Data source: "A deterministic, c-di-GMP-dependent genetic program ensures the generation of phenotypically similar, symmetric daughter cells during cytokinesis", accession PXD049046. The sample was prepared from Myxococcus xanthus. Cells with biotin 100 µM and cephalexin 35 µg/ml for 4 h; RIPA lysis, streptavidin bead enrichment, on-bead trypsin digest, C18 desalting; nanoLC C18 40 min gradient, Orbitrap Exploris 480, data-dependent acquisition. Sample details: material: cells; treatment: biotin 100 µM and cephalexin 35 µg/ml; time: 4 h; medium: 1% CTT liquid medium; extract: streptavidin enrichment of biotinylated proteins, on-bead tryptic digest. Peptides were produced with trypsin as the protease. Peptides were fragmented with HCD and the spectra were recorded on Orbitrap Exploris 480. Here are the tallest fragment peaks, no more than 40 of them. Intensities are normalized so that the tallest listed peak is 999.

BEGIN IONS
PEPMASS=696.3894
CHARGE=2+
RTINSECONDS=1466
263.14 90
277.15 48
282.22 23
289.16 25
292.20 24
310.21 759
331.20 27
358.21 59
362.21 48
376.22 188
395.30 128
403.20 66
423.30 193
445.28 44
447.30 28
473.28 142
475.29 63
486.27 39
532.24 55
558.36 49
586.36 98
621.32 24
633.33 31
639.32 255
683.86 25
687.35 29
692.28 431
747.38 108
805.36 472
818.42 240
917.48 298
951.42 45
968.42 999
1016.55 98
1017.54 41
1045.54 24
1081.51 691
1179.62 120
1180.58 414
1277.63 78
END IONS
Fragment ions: y3+ = 358.21 | y4+ = 486.27 | y5+ = 633.33 | y6+ = 747.38 | y7+ = 818.42 | y8+ = 917.48 | y9+ = 1016.55 | y10+ = 1179.62 | b3+ = 376.22 | b4+ = 475.29 | b9-NH3+ = 1017.54 | a4+ = 447.30
Plausible peptides:
1. LVYVVANFQNPK (secure)
PTMs: none
Bond coverage: 8 of 11
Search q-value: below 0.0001
Observed mass: 1390.764 Da
Residues whose order the peaks leave open: L1-V2, N10-K12
Likely also present: LPVIYIC(+57.02)ENNR, charge 2, m/z 695.86; its peaks: y2+ = 289.16 | b3+ = 310.21 | y3+ = 403.20 | b4+ = 423.30 | b5+ = 586.36 | y5+ = 692.28 | y6+ = 805.36 | y7+ = 968.42 | y8+ = 1081.51 | y9+ = 1180.58 | y10+ = 1277.63